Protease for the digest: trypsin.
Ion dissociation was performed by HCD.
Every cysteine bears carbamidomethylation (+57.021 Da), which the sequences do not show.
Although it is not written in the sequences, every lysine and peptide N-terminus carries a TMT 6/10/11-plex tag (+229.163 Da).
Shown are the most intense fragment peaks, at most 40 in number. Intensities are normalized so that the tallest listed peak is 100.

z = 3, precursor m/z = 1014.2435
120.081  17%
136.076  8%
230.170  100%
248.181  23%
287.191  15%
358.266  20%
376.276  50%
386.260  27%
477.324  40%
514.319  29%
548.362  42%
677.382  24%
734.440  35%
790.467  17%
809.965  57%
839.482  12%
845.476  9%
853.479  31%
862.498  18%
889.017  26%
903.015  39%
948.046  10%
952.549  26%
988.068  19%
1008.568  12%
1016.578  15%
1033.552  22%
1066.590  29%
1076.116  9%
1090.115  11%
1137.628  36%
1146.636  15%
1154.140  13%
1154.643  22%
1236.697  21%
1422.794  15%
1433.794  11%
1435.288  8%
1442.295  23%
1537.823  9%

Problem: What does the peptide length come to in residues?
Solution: Residue count: 21.

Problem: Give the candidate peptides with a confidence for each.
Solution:
1. GVQYLNEIKDSVVAGFQWATK [0.99]

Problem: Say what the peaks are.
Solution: tag ion = 230.170; b10++ = 809.965; y1+ = 376.276; y3+ = 548.362; y2+ = 477.324; b12++ = 903.015; y8+ = 1137.628; y4+ = 734.440; b11++ = 853.479; b3+ = 514.319; y7+ = 1066.590; b2+ = 386.260; b13++ = 952.549; b4+ = 677.382; b17++ 13C = 1154.643; b7+ = 1033.552; y9+ = 1236.697; a2+ = 358.266; b14++ = 988.068; y5+ = 862.498; b5+ = 790.467; imm. F = 120.081; b8+ = 1146.636; b1+ = 287.191; y11+ = 1422.794; b15++ = 1016.578; b17++ = 1154.140; precursor-NH3+++ = 1008.568; b16++ = 1090.115; y13++ = 948.046; y5-NH3+ = 845.476; y12+ = 1537.823; imm. Y = 136.076

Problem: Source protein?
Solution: Elongation factor 2 (EEF2, P13639), residues 668 to 688.

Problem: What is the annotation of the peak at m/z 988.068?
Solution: That peak, m/z 988.068, is b14++: the first 14 residues (GVQYLNEIKDSVVA), charge 2+.

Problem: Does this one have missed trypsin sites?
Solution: The chain stayed uncut after K9, which makes 1.

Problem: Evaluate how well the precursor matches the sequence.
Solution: We calculate m/z 1014.2407, so the error is +2.8 ppm.